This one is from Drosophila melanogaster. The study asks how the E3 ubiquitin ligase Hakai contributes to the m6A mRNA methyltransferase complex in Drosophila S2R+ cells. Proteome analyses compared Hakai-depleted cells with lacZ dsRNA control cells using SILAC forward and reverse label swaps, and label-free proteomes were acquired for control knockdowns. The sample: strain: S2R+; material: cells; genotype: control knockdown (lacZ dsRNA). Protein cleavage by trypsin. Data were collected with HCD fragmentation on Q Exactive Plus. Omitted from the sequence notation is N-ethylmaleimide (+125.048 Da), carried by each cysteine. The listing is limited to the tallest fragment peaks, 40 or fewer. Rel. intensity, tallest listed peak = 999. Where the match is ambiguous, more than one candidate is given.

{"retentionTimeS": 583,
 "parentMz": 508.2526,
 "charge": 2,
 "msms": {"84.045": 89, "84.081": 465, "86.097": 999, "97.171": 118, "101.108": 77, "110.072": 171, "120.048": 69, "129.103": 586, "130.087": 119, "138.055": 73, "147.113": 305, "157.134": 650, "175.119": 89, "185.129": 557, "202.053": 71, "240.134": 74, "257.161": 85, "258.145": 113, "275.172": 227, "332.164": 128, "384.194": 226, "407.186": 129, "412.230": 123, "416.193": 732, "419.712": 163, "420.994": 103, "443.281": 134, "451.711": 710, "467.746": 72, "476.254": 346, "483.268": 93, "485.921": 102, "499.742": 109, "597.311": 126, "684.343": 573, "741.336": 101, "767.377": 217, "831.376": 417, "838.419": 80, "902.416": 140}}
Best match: LAM[Oxidation]SNAHQK
Match confidence: 99%
Modified residues: oxidation on M3
Theoretical neutral mass: 1014.4917 Da
Explained intensity: 91%
Bond coverage: 8 of 8
Source protein: Heat shock protein 83 (Gp93, Q9VAY2)
Residues: 658-666
Precursor neutral mass: 1014.491 Da
Fragment matches: Imm-Q-NH3 (84.045), Imm-K-NH3 (84.081), Imm-L/I (86.097), Imm-K (101.108), Imm-H (110.072), y(1)-H2O (129.103), y(1)-NH3 (130.087), y(1) (147.113), a(2) (157.134), b(2) (185.129), y(2)-H2O (257.161), y(2)-NH3 (258.145), y(2) (275.172), b(3) (332.164), y(7)-CH4SO^2+ (384.194), y(7)-H2O^2+ (407.186), y(3) (412.230), y(7)^2+ (416.193), y(8)-CH4SO^2+ (419.712), y(8)^2+ (451.711), precursor-CH4SO^2+ (476.254), y(4) (483.268), precursor-NH3^2+ (499.742), y(5) (597.311), y(6) (684.343), b(7) (741.336), y(7)-CH4SO (767.377), y(7) (831.376), y(8)-CH4SO (838.419), y(8) (902.416)